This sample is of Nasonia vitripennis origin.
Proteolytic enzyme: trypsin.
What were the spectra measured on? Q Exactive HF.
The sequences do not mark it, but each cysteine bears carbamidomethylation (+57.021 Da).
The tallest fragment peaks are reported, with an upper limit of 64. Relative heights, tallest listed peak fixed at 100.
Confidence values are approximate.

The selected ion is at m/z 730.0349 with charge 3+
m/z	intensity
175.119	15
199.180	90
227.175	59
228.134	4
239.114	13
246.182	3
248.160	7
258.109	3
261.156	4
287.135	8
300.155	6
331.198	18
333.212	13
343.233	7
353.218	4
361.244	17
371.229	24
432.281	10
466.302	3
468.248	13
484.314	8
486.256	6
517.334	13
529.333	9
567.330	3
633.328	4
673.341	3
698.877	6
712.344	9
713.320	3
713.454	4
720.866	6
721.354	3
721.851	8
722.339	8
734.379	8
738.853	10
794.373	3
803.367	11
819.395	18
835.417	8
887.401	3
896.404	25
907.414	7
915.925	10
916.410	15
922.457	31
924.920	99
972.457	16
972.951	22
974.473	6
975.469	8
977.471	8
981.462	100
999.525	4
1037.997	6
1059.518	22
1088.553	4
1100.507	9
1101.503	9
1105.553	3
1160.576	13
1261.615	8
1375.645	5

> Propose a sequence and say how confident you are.
IIIGGEETNTTHSTTTQQTR (very high)

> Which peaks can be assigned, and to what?
y1 = 175.119, a2 = 199.180, b2 = 227.175, IGG internal = 228.134, TH internal = 239.114, y5 = 633.328, y6 = 734.379, y13++ = 738.853, y14-H2O++ = 794.373, y14++ = 803.367, y7 = 835.417, y16-H2O++ = 887.401, y16++ = 896.404, y17-H2O++ = 915.925, y17-NH3++ = 916.410, y8 = 922.457, y17++ = 924.920, y18-H2O++ = 972.457, y18-NH3++ = 972.951, y18++ = 981.462, y19++ = 1037.997, y9 = 1059.518, y10 = 1160.576, y11 = 1261.615, y12 = 1375.645

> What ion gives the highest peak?
Peak at m/z 981.462, assigned y18++: the last 18 residues (IGGEETNTTHSTTTQQTR), charge 2+.

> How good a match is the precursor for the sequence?
+2.8 ppm, based on a calculated m/z of 730.0329.

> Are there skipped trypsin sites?
Missed sites: 0.

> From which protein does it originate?
Rab11 family-interacting protein 1 (100123720, A0A7M7GCH2), residues 433 to 452.